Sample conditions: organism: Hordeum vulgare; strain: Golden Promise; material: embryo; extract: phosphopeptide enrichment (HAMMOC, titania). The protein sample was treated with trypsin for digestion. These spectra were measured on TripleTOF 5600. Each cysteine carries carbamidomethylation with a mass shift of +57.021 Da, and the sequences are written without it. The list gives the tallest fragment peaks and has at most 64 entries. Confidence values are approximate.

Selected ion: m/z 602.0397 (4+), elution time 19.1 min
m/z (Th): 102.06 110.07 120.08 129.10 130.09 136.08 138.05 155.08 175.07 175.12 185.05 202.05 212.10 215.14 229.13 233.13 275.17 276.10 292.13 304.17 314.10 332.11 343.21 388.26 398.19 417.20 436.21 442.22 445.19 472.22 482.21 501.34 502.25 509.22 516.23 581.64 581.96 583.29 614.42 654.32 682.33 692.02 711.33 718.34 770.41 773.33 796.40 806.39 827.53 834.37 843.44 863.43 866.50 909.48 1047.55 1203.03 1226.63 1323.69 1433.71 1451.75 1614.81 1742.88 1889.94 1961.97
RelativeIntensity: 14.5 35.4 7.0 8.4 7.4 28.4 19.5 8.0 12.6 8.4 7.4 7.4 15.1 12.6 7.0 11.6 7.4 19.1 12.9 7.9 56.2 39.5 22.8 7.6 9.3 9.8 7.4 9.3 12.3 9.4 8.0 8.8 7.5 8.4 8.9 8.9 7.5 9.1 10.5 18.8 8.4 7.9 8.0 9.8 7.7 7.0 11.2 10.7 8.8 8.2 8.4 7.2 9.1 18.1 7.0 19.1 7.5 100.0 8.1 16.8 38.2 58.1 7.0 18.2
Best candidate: DSEIAM[Oxidation]GAYQPYHLANREPAR
Estimated probability: 99%
Alternatives: none in contention
Modified residues: oxidation on M6
Formula: C103H157N31O34S
Monoisotopic mass: 2404.1230 Da
Matched intensity: 64%
Backbone bonds with an ion: 11 of 20
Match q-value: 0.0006
Neutral mass: 2404.130 Da
Order not fixed by the main ion series: D1-E3, Y12-E18, P19-A20
Assigned peaks:
- 175.12: y1 +R
- 343.21: y3 +PA
- 1226.63: y10
- 1323.69: y11 +P
- 1451.75: y12 +Q
- 1614.81: y13 +Y
- 843.44: y14++ +A
- 1742.88: y15 +G
- 581.64: y15+++
- 1889.94: y16 +M[Oxidation]
- 654.32: y17+++ +A
- 692.02: y18+++ +I
- 332.11: b3 +DSE
- 445.19: b4 +I
- 516.23: b5 +A
- 229.13: y2-NH3
- 796.40: y7-NH3
- 909.48: y8-NH3
- 863.43: y15-NH3++
- 185.05: b2-H2O
- 314.10: b3-H2O
- 773.33: b8-H2O
- 175.07: a2
- 417.20: a4
- 276.10: int AM[Oxidation]G
- 292.13: int YQ
- 102.06: immonium E
- 110.07: immonium H
- 136.08: immonium Y